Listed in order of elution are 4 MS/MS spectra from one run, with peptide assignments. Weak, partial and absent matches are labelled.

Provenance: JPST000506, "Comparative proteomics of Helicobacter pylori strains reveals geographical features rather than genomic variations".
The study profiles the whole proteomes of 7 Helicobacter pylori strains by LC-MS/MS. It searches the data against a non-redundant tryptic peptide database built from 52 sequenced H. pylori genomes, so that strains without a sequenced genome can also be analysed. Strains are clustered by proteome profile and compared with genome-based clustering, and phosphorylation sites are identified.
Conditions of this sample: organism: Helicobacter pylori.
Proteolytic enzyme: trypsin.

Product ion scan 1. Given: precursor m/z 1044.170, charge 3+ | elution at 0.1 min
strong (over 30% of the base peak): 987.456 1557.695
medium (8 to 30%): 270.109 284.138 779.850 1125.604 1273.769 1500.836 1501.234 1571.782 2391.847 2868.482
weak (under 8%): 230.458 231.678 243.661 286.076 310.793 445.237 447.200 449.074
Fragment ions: [(445.237, "y5"), (987.456, "y10"), (1557.695, "y16"), (243.661, "b4^2+"), (1125.604, "b9"), (1571.782, "b12 +PWY"), (270.109, "PGD internal"), (284.138, "PW internal"), (447.200, "PWY internal")]
Call: KLFPWNPIEPWYPGDLGMPVC(cam)EGPGGSK picked at isotope +2
Confidence: about even, 60%
Not ruled out: something unlisted (about even, 40%)

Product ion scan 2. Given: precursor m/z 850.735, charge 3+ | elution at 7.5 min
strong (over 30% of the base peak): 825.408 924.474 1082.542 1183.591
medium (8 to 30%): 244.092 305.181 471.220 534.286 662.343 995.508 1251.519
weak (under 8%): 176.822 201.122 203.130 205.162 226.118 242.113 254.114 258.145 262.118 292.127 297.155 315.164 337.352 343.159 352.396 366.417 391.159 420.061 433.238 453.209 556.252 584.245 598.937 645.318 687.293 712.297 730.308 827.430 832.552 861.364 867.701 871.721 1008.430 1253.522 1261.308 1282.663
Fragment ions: [(305.181, "y3 +GTK"), (433.238, "y4 +Q"), (534.286, "y5 +T"), (662.343, "y6 +Q"), (825.408, "y7 +Y"), (924.474, "y8 +V"), (995.508, "y9 +A"), (1082.542, "y10 +S"), (1183.591, "y11 +T"), (1282.663, "y12 +V"), (343.159, "b4"), (471.220, "b6 +GA"), (730.308, "b9 +MGA"), (645.318, "y6-NH3"), (254.114, "b3-H2O"), (453.209, "b6-H2O"), (584.245, "b7-H2O"), (712.297, "b9-H2O"), (315.164, "a4"), (201.122, "VT internal"), (226.118, "PAG internal"), (244.092, "NE internal"), (258.145, "SAV internal"), (262.118, "FN internal"), (292.127, "YQ internal"), (297.155, "PAGA internal"), (391.159, "FNE internal")]
Call: SSPAGAMGAM(ox)FNEVTSAVYQTQGTK picked at isotope +1
Confidence: highly likely, 85%
Not ruled out: something unlisted (less likely, 15%)
PTMs: oxidation on M10
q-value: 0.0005

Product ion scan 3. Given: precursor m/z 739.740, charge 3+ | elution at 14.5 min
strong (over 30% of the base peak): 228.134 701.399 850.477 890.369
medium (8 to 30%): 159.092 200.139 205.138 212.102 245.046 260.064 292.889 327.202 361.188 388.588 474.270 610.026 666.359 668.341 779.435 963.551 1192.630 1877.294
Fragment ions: [(666.359, "y5"), (779.435, "y6 +I"), (850.477, "y7 +A"), (963.551, "y8 +L"), (228.134, "b2 +(cam)-VA"), (327.202, "b3 +V"), (474.270, "b4 +F"), (701.399, "b6 +NL"), (200.139, "a2"), (361.188, "VFN internal")]
Call: (cam)-VAVFNLPDLNNLAITNYIR
Confidence: about even, 40%
Not ruled out: something unlisted (about even, 60%)

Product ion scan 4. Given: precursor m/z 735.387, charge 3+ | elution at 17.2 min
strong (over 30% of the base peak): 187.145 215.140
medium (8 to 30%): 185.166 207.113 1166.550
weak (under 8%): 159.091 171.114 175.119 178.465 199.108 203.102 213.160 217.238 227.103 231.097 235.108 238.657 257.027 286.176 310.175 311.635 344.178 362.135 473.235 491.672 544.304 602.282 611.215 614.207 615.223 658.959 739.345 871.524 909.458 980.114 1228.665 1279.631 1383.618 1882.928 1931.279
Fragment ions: [(310.175, "y2 +YK"), (473.235, "y3 +Y"), (602.282, "y4 +E"), (739.345, "y5 +H"), (909.458, "y7 +GI"), (1166.550, "y9 +EQ"), (1279.631, "y10 +I"), (215.140, "b2 +TL"), (286.176, "b3 +A"), (187.145, "a2"), (171.114, "GI internal"), (207.113, "AY-CO internal"), (235.108, "AY internal")]
Call: TLAYMTKIIEQGIHEYYK picked at isotope +3
Confidence: less likely, 35%
Not ruled out: TLAYMTKLLEQGIHEYYK picked at isotope +3 (less likely, 30%); TLAYMTKILEQGIHEYYK picked at isotope +3 (less likely, 30%)
Leucine and isoleucine cannot be told apart here.